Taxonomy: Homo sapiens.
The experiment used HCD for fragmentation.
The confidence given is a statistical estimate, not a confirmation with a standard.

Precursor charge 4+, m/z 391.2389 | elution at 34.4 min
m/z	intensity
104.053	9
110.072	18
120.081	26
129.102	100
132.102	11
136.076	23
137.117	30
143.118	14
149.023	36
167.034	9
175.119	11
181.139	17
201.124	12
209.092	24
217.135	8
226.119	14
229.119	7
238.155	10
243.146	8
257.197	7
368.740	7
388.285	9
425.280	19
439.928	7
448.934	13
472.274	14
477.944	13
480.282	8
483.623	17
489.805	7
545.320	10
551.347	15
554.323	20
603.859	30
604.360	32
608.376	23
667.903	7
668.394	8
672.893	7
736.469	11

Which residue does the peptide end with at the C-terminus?
That is leucine or isoleucine (L/I).

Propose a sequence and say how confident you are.
1. INKVEELKKKYGI [almost certain, 99%]

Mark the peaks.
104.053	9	unknown
110.072	18	unknown
120.081	26	unknown
129.102	100	unknown
132.102	11	y1
136.076	23	Y immonium
137.117	30	unknown
143.118	14	unknown
149.023	36	unknown
167.034	9	unknown
175.119	11	unknown
181.139	17	unknown
201.124	12	unknown
209.092	24	unknown
217.135	8	unknown
226.119	14	unknown
229.119	7	unknown
238.155	10	unknown
243.146	8	unknown
257.197	7	unknown
368.740	7	y6++
388.285	9	unknown
425.280	19	y7++
439.928	7	unknown
448.934	13	unknown
472.274	14	unknown
477.944	13	unknown
480.282	8	y4
483.623	17	y12+++
489.805	7	y8++
545.320	10	y9-H2O++
551.347	15	unknown
554.323	20	y9++
603.859	30	y10++
604.360	32	y10++ 13C
608.376	23	y5
667.903	7	y11++
668.394	8	unknown
672.893	7	unknown
736.469	11	y6

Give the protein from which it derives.
Acyl-CoA-binding protein (DBI, P07108), residues 75 to 87.

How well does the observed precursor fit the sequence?
From the calculated m/z, 391.2383, an error of +1.6 ppm follows.